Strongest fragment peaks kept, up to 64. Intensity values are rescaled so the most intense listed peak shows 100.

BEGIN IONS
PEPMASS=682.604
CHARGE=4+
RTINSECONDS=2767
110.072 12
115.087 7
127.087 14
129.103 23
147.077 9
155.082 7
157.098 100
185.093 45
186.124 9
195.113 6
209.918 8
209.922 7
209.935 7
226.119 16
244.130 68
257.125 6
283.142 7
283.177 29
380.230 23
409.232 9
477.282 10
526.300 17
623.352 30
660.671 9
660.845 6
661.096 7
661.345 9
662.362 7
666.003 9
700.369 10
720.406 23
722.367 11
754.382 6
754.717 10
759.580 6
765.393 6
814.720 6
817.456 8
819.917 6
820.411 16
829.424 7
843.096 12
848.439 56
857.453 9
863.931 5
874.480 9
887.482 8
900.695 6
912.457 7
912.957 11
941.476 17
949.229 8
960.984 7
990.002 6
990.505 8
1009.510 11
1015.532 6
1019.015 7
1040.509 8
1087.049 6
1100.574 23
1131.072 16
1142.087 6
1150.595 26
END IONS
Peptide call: SPPGKPQGPPQQEGNKPQ(deam)GPPPPGKPQ
Est. probability: 90%
Alternative assignments: SPPGKPQGPPQQEGN(deam)KPQGPPPPGKPQ [5%]
Modifications: deamidation on Q18 | Calculated mass: 2726.3776 Da | Matched intensity: 73% | Protein match: Basic salivary proline-rich protein 4 (PRB4, P10163) | Location: 241-267 | Organism: Homo sapiens | Observed mass: 2726.387 Da
Marked peaks for the leading candidate:
- 127.087: int PG-28
- 147.077: y1
- 155.082: int PG
- 157.098: a2
- 185.093: b2
- 186.124: int GK
- 195.113: int PP
- 226.119: y2-18
- 244.130: y2
- 257.125: int QQ
- 283.142: int PQG
- 283.177: int PGK
- 380.230: int PPGK
- 409.232: y8^2+
- 477.282: int PPGKP
- 526.300: y5
- 623.352: y6
- 660.845: y26^4+
- 661.096: y26^4+ isotope
- 661.345: y26^4+ 2nd isotope
- 700.369: y14^2+
- 720.406: y7
- 754.382: y22^3+
- 754.717: y22^3+ isotope
- 817.456: y8
- 819.917: y16-18^2+
- 820.411: y16-17^2+
- 829.424: b9-17
- 848.439: y25^3+
- 857.453: y9-17
- 874.480: y9
- 941.476: y18^2+
- 990.002: y19^2+
- 990.505: y19^2+ isotope
- 1009.510: y20-18^2+
- 1100.574: y11
- 1131.072: y22^2+

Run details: Taxon: Homo sapiens. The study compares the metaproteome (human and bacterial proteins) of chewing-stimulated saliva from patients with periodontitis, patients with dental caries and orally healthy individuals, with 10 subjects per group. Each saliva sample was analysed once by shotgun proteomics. Sample details: material: stimulated saliva; extract: LysC and trypsin digest; method: nano-LC C18 reversed phase, Q Exactive HF, top12 DDA HCD. The fragments were produced by HCD.